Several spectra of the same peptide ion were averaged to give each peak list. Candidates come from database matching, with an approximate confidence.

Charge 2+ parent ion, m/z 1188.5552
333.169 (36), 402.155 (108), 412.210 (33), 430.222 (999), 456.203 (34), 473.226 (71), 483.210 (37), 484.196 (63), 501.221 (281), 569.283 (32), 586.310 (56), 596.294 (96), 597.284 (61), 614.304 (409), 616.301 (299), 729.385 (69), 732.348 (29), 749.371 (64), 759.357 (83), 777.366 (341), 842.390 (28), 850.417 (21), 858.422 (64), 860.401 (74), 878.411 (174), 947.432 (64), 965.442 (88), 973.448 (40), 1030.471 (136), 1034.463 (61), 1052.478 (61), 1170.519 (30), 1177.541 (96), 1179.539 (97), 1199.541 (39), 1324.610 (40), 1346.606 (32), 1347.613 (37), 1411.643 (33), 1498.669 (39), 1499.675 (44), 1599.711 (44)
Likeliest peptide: TGDQVLYTSSFFGDELWPADK - very high, 99%
Mods: none; Elemental formula: C109H154N24O36; Theoretical neutral mass: 2375.0958 Da; Bonds covered: 15 of 20; Order not fixed by the main ion series: T1-Q4, A19-K21
Marked peaks: y3 = 333.169 | b4 = 402.155 | y4-H2O = 412.210 | y4 = 430.222 | a5 = 473.226 | b5-H2O = 483.210 | b5-NH3 = 484.196 | b5 = 501.221 | a6 = 586.310 | b6-H2O = 596.294 | b6-NH3 = 597.284 | b6 = 614.304 | y5 = 616.301 | y6 = 729.385 | a7 = 749.371 | b7-H2O = 759.357 | b7 = 777.366 | a8 = 850.417 | y7 = 858.422 | b8-H2O = 860.401 | b8 = 878.411 | b9-H2O = 947.432 | b9 = 965.442 | y8 = 973.448 | y9 = 1030.471 | b10-H2O = 1034.463 | b10 = 1052.478 | y10 = 1177.541 | prec-H2O^2+ = 1179.539 | b11 = 1199.541 | y11 = 1324.610 | b12 = 1346.606 | b12 M+1 = 1347.613 | y12 = 1411.643 | y13 = 1498.669 | y13 M+1 = 1499.675 | y14 = 1599.711

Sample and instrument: Organism(s): Zea mays. Fragmentation was done with CID.